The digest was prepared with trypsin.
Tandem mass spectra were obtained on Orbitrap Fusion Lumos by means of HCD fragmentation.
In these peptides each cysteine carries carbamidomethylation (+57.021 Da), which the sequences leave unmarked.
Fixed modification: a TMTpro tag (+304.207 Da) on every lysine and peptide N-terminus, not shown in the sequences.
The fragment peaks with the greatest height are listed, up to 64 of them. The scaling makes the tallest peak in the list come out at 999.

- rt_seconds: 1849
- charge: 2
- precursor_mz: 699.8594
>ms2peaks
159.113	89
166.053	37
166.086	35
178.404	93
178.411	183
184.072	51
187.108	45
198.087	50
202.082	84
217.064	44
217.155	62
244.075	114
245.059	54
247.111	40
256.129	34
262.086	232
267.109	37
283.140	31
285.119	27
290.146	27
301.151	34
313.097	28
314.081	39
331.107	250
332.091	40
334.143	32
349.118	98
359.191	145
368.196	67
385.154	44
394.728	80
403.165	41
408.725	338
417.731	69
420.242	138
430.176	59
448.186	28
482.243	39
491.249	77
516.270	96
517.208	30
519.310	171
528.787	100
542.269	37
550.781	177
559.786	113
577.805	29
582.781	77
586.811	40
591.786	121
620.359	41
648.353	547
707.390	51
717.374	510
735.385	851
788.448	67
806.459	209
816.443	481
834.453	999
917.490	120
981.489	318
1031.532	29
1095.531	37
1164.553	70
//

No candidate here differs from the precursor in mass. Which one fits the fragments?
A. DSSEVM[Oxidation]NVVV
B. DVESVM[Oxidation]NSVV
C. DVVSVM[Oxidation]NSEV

Answer: B, DVESVM[Oxidation]NSVV. Matched b and y ions per candidate: 2 for A, 8 for B and 2 for C.

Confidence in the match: very strong
What each peak is:
y2 217.155
b1 420.242
b2 519.310
b3 648.353
b4 735.385
b5 834.453
b6 981.489
b7 1095.531
b4-H2O 717.374
b5-H2O 816.443
b6-CH4SO 917.490
b7-CH4SO 1031.532
b8-H2O 1164.553
a3 620.359
a4 707.390
a5 806.459
SV-CO internal 159.113
NS-H2O internal 184.072
SV internal 187.108
NS internal 202.082
VM[Oxidation] internal 247.111
M[Oxidation]N internal 262.086
NSV-H2O internal 283.140
NSV internal 301.151
M[Oxidation]NS-H2O internal 331.107
SVM[Oxidation] internal 334.143
M[Oxidation]NS internal 349.118
SVM[Oxidation]N internal 448.186